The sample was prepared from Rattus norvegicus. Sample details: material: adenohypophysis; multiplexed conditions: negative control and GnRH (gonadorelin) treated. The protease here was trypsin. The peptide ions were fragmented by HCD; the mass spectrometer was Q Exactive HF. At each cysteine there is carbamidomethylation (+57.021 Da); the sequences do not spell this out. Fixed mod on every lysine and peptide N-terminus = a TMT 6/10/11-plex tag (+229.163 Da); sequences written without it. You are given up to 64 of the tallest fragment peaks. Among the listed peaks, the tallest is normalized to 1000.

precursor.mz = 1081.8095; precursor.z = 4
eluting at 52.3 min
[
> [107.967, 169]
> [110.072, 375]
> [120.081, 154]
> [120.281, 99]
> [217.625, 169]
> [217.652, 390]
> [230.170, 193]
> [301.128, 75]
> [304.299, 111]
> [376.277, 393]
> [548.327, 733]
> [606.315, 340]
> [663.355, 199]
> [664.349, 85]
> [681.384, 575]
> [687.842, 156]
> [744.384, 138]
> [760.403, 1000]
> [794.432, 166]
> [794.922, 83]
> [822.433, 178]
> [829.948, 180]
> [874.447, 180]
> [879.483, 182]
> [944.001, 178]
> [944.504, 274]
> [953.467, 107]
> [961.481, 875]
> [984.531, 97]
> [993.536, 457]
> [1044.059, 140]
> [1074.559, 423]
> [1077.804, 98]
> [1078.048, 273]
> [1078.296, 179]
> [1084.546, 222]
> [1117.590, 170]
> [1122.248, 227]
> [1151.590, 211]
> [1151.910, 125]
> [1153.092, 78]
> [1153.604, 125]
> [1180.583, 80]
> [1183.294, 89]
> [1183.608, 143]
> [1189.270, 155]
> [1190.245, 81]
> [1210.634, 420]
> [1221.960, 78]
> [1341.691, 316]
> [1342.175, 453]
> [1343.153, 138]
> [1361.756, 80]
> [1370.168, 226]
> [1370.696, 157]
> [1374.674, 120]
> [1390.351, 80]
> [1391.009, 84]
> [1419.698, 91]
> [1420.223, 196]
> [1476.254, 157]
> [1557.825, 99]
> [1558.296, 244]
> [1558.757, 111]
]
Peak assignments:
110.072	imm H
120.081	imm F
230.170	intact tag
301.128	int. YH
376.277	y1
548.327	y3
681.384	b9²⁺
744.384	b5-H2O
794.432	b11²⁺
829.948	b12²⁺
879.483	b13²⁺
944.001	b14²⁺
944.504	b14²⁺ iso1
984.531	b15-H2O²⁺
993.536	b15²⁺
1044.059	b16²⁺
1084.546	b26³⁺
1117.590	b17²⁺
1122.248	b27³⁺
1153.092	b18²⁺
1153.604	b18²⁺ iso1
1189.270	b29³⁺
1210.634	y9
1341.691	b21²⁺
1361.756	b9
1370.168	b22²⁺
1419.698	b23²⁺
1476.254	b24²⁺
1557.825	b25²⁺
Possible sequences:
#1 FENAAAGNKPEAVEVTFADFDGVLYHISNPNGDK: very strong, 99%
Modifications: only the fixed ones | Chemical formula: C186[13C]12H298N45[15N]3O60 | Monoisotopic mass: 4323.2057 Da | Error: +0.7 ppm | Explained intensity: 47% | Bonds covered: 19 of 33 | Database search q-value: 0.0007 | Residues whose order the peaks leave open: F1-K9, P10-E11, D19-D21, S28-N29, P30-N31, G32-D33